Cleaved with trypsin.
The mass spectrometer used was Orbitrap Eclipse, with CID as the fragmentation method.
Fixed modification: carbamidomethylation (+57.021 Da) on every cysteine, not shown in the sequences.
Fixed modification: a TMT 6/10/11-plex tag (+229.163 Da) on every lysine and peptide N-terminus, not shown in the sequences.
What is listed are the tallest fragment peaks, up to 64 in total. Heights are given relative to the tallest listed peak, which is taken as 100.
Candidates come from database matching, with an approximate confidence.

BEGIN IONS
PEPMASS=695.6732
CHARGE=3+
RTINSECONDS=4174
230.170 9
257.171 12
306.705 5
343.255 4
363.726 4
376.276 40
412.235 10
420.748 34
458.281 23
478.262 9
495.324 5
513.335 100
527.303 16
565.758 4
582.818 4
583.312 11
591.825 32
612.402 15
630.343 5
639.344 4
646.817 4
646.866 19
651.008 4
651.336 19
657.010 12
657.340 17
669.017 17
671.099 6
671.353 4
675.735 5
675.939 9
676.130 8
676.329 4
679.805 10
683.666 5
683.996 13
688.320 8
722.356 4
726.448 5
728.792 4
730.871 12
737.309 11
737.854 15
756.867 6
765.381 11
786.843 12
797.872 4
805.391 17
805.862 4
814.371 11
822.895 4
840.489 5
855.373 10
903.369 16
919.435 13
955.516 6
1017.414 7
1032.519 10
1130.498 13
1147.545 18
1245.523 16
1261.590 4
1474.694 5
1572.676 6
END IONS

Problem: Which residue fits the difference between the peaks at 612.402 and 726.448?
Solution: Spacing 114.046 -> asparagine (N), residue mass 114.043.

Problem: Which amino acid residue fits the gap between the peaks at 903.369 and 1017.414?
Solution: The interval measures 114.045 and matches asparagine (N), residue mass 114.043.

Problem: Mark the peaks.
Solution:
230.170 → cleaved tag
257.171 → y(2)++
306.705 → y(3)++
343.255 → b(1)
363.726 → y(4)++
376.276 → y(1)
412.235 → y(5)-NH3++
420.748 → y(5)++
458.281 → b(2)
478.262 → y(6)++
495.324 → y(2)-H2O
513.335 → y(2)
527.303 → b(3)-H3PO4
582.818 → y(8)-H2O++
583.312 → y(8)-NH3++
591.825 → y(8)++
612.402 → y(3)
722.356 → y(10)-NH3++
726.448 → y(4)
730.871 → y(10)++
765.381 → y(11)-H3PO4++
805.391 → b(5)-H3PO4
805.862 → y(11)-NH3++
814.371 → y(11)++
822.895 → y(12)-H3PO4++
840.489 → y(5)
855.373 → b(12)++
903.369 → b(5)
919.435 → b(6)-H3PO4
955.516 → y(6)
1017.414 → b(6)
1032.519 → b(7)-H3PO4
1130.498 → b(7)
1147.545 → b(8)-H3PO4
1245.523 → b(8)
1261.590 → b(9)-H3PO4
1474.694 → b(11)-H3PO4
1572.676 → b(11)

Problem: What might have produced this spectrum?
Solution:
1. IDS[Phospho]YDNIDNNVHK 0.99

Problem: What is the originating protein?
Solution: START domain-containing protein (PF3D7_0911100, Q8I341), residues 430 to 442.